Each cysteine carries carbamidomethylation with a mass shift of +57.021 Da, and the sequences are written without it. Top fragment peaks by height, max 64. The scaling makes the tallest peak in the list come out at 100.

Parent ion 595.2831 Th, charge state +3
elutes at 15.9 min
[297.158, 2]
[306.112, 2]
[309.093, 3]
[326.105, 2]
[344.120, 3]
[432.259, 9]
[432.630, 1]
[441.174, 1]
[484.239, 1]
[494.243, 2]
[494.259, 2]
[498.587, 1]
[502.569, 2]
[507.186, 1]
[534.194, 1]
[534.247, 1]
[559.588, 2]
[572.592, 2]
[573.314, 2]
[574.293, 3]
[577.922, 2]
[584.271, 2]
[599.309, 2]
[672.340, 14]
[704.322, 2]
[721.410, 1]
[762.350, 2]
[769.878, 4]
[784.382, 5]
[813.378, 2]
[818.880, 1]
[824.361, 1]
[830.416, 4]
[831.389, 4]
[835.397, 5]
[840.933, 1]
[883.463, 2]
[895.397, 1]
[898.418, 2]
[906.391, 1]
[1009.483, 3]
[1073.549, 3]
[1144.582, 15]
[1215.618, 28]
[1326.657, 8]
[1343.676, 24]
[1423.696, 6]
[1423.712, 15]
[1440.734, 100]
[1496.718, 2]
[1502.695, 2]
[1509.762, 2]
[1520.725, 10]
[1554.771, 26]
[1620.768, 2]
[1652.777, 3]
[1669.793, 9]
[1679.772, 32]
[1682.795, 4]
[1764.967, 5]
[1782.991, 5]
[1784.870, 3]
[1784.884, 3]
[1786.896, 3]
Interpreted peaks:
326.105: b3-H2O
344.120: b3
432.259: y3
441.174: b4
599.309: y10-H2O++
672.340: y11++
813.378: y6-NH3
830.416: y6
835.397: y14++
1073.549: y8
1144.582: y9
1215.618: y10
1326.657: y11-NH3
1343.676: y11
1423.712: y12-NH3
1440.734: y12
1554.771: y13
1652.777: y14-NH3
1669.793: y14
Suggested sequence: NDNPQAASRPWDKER [near certain]
Mods: none; Formula: C74H114N26O26; Calculated monoisotopic mass: 1782.8398 Da; Bond coverage: 9 of 14; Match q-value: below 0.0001; Source protein: 3-oxoacyl-[acyl-carrier-protein] synthase 2 (fabF, P0AAI7); Residues: 213-227; Species: Escherichia coli; Neutral mass: 1782.827 Da; Order not shown by the fragments: S8-R9, P10-D12, K13-R15

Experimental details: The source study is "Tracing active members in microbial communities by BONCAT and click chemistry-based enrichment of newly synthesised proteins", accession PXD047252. Species in the dataset: Saccharomyces cerevisiae and Escherichia coli str. K-12 substr. W3110. The study develops a workflow to enrich newly synthesised proteins labelled by BONCAT (azidohomoalanine) using click chemistry and streptavidin affinity capture for metaproteomics. It was tested on a mixture of AHA-labelled E. coli shifted from glucose to lactose and unlabelled yeast. It was then applied to a laboratory biogas reactor community shifted from glucose to ethanol. Conditions of this sample: extract: newly synthesised protein eluate (amino acid-blocked streptavidin beads). Enzyme used for proteolysis: trypsin. Instrument for these spectra: Bruker Daltonics timsTOF series.